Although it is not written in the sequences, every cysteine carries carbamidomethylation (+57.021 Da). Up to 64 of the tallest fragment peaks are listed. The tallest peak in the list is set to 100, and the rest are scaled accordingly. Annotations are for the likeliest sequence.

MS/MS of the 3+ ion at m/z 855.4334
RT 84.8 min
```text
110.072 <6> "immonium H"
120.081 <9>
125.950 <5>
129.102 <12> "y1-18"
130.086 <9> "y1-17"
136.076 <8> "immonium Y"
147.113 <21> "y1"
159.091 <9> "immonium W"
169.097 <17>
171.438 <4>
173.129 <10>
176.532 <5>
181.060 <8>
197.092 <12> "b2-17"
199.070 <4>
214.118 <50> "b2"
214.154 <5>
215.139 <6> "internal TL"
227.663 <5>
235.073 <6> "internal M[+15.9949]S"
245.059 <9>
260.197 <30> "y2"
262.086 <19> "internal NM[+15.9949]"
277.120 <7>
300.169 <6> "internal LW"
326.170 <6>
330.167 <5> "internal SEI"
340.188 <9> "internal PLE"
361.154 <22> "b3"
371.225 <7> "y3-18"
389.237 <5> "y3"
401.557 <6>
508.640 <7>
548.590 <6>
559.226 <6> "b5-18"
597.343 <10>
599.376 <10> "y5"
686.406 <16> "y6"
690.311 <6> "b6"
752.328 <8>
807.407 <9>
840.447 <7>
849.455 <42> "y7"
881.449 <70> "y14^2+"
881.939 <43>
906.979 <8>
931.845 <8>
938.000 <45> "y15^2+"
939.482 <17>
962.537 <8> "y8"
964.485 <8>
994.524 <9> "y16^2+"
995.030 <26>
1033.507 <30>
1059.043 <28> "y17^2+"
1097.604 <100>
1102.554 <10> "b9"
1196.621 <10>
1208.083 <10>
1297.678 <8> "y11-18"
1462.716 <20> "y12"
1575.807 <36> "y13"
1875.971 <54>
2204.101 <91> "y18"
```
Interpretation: VNM[+15.9949]SEILWLM[+15.9949]DHTLYSPLEIK
Probability correct: 0.99
Modifications: oxidation on M3 and oxidation on M10
Formula: C116H182N26O35S2
Matched intensity: 59%
Backbone bonds with an ion: 15 of 20
Species: Drosophila melanogaster
Order not shown by the fragments: V1-N2, M10-T13, P17-L18

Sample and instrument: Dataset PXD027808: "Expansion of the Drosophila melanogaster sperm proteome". Sample source (organism): Drosophila melanogaster. Sample details: strain: w1118; material: sperm from seminal vesicles; time: 7 days old; medium: cornmeal medium. The proteins underwent trypsin digestion. The measurements were made on Q Exactive.